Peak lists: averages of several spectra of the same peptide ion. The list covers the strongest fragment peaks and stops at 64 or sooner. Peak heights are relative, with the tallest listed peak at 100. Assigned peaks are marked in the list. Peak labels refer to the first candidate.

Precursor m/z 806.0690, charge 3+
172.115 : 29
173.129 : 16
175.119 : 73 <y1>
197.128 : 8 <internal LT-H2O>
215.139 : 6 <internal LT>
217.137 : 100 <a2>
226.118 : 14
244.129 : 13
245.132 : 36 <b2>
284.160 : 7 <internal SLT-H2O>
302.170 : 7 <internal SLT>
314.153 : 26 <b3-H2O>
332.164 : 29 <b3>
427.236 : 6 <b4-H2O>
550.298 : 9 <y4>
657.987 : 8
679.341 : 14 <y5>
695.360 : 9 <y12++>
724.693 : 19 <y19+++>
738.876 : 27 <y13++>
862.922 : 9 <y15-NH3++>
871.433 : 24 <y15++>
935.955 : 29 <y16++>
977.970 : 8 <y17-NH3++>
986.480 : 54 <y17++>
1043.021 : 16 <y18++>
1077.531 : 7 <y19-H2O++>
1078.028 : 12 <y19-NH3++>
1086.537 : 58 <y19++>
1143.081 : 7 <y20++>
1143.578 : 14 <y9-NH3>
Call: MLSLTEQHSAASPLRDEFIDR
P(correct): 0.99
Alternative assignments: -
PTMs: none
Molecular formula: C103H166N30O35S
Share of listed intensity explained: 89%

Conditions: Organism: Escherichia coli. The technique used to fragment the peptides was HCD.